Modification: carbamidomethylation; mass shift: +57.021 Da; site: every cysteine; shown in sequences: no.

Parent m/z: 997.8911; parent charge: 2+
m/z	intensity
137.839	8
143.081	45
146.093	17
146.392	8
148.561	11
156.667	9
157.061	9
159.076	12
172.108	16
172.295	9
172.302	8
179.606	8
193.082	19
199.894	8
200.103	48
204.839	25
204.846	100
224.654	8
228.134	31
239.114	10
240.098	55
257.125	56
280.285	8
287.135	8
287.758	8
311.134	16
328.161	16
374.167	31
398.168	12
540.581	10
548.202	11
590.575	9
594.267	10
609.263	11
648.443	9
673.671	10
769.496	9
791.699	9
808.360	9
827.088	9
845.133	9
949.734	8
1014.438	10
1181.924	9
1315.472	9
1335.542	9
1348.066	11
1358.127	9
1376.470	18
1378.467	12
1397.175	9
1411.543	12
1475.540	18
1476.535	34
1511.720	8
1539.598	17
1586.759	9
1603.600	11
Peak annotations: 193.082 (y2 +SS), 143.081 (b2 +AA), 548.202 (b5 +EEM[+15.9949]), 1376.470 (b12), 1475.540 (b13 +V), 1603.600 (b14 +Q), 374.167 (y4-H2O), 1411.543 (b13-CH4SO), 1539.598 (b14-CH4SO)
Best candidate: AAEEM[+15.9949]M[+15.9949]NDAHDEVQQASS (prob. 0.90)
PTMs: oxidation on M5 and oxidation on M6; Chemical formula: C76H119N23O36S2; Mass error: +2.4 ppm; Share of listed intensity explained: 19%; Bond coverage: 6 of 17; Precursor neutral mass: 1993.768 Da; Residues the ladder does not order: E3-M5, M6-E12, Q15-A16

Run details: Digested with trypsin. The mass spectrometer was Q Exactive.